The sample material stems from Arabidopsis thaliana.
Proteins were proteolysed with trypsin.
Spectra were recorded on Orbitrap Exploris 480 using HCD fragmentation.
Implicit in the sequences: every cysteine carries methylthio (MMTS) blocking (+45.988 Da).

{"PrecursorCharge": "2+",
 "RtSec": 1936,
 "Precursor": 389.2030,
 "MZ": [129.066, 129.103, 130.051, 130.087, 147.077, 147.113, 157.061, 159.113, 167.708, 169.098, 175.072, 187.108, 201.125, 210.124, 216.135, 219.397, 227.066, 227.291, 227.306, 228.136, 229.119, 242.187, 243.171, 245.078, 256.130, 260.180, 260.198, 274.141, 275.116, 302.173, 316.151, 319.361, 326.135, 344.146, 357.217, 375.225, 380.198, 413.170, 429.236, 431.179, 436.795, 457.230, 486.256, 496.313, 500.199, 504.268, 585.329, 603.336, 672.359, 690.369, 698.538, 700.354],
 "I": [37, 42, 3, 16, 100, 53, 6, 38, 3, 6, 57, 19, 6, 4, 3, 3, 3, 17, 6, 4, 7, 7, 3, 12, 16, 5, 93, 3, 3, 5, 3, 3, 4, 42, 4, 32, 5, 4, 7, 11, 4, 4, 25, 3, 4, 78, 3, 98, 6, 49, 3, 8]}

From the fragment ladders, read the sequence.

In neutral form, the 2+ precursor at m/z 389.2030 has a mass of 776.391 Da.

y series, reading in from the C-terminus, initial value water plus a proton (19.018):
y1 147.113: +128.095 = K
y2 260.198: +113.085 = L/I
y3 375.225: +115.027 = D
y4 504.268: +129.043 = E
y5 603.336: +99.068 = V
y6 690.369: +87.033 = S
Difference between MH+ and the last y ion: 87.03 = S

For the b series, read from the N-terminus and start from a proton (1.007):
b2 175.072: +174.065 = tentatively S + S
b3 274.141: +99.069 = V

Peptide matched to the spectrum: SSVEDLK, computed mass 776.392 Da. The masses do not tell L from I, so that choice is not read from the ladders.

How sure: very high
What each peak is:
147.08 a2
603.34 y5
260.20 y2
504.27 y4
175.07 b2
147.11 y1
690.37 y6
344.15 internal-VED
129.10 y1-H2O
159.11 internal-SV-CO
375.23 y3
486.26 y4-H2O
187.11 internal-SV
256.13 b3-H2O
130.09 y1-NH3
245.08 internal-ED
431.18 internal-SVED
229.12 internal-VE
242.19 y2-H2O
672.36 y6-H2O
201.13 internal-VE-CO
169.10 internal-SV-H2O
157.06 b2-H2O
302.17 y5^2+
380.20 p-H2O^2+
500.20 b5-H2O
457.23 internal-VEDL
357.22 y3-H2O
326.14 internal-VED-H2O
585.33 y5-H2O
243.17 y2-NH3
316.15 internal-SVE
274.14 b3
227.07 internal-ED-H2O